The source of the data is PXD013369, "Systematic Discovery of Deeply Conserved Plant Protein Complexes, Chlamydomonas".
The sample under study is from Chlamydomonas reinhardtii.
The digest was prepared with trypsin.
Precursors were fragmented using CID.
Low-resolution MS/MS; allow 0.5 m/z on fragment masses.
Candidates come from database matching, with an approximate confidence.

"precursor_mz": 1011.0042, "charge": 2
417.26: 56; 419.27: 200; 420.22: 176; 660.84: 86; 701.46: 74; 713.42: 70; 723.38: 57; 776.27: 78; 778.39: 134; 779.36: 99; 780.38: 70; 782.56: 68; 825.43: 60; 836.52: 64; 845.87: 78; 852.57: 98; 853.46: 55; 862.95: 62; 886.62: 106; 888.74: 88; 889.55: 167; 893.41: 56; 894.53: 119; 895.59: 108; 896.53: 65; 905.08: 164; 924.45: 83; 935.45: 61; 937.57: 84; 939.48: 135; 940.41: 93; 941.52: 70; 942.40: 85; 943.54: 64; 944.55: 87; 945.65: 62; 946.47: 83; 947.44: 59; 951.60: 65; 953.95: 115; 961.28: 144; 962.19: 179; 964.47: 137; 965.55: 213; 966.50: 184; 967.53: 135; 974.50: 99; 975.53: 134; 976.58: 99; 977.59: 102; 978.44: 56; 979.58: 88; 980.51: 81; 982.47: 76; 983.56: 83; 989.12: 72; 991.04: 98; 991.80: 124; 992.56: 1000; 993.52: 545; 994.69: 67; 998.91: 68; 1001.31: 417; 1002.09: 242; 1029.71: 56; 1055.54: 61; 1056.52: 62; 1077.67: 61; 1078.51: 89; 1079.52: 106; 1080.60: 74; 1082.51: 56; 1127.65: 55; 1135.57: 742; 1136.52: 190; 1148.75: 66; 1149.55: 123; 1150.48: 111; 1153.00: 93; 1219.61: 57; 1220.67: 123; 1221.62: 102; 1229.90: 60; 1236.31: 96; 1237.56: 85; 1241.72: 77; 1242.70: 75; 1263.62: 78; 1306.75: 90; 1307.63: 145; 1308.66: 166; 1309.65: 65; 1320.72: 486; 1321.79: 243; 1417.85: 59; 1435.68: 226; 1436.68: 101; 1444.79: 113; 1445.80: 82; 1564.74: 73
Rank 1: LVLMEN[+0.9840]GKPVYTEEGNAR
Confidence: 99%
PTMs: deamidation on N6
Calculated monoisotopic mass: 2019.9935 Da
Matched intensity: 27%
Protein: CBM20 domain-containing protein (CHLRE_09g394547v5, A0A2K3DEF9)
Location: 153-170
Organism: Chlamydomonas reinhardtii
Assigned peaks: {"y4": 417.26, "y7": 776.27, "y8": 939.48, "y10": 1135.57, "y11": 1263.62, "y12": 1320.72, "y12^2+": 660.84, "y13": 1435.68, "y14": 1564.74, "y16^2+": 905.08, "b6": 701.46, "b8": 886.62, "b9": 983.56, "b10": 1082.51, "y13-H2O": 1417.85, "b9-H2O": 965.55, "y8 iso1": 940.41, "y10 iso1": 1136.52, "y12 iso1": 1321.79, "y13 iso1": 1436.68}